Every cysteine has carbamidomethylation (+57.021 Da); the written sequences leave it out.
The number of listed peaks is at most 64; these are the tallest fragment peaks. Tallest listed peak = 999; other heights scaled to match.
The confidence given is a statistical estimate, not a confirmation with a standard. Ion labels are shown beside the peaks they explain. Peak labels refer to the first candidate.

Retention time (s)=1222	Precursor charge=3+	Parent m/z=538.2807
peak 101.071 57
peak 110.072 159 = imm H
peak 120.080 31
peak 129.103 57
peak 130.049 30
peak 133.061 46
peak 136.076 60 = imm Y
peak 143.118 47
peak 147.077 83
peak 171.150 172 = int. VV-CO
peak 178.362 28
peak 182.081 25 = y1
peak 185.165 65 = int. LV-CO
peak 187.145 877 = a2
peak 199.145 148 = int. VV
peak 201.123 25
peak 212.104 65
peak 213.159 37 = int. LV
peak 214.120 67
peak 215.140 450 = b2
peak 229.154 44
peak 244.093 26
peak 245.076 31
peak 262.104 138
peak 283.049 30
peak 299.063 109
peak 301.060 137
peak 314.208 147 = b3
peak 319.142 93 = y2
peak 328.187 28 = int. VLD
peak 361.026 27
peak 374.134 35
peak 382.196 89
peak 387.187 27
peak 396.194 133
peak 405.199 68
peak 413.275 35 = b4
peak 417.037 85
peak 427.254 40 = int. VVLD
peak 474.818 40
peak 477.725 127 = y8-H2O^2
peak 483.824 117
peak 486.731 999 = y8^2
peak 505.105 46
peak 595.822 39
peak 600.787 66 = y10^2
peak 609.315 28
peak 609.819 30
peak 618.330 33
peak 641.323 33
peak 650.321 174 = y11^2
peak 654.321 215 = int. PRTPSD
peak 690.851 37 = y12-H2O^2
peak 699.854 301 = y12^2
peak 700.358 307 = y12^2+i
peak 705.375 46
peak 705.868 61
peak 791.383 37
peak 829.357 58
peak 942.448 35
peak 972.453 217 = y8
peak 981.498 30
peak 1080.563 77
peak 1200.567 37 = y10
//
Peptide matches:
1) TLVVLDPRTPSDHY: probable
PTMs: none
Formula: C72H113N19O23
Calculated monoisotopic mass: 1611.8257 Da
Precursor error: -3.3 ppm
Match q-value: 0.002
Organism: Homo sapiens
Order not fixed by the main ion series: T1-L2, L5-D6, P7-D12

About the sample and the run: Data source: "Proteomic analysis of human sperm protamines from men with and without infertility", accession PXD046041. Biological source: Homo sapiens. The sample: material: sperm; extract: acid-extracted protamines, gel bands of protamine 1 and 2. Proteolysis: chymotrypsin. Spectra from Orbitrap Fusion Lumos.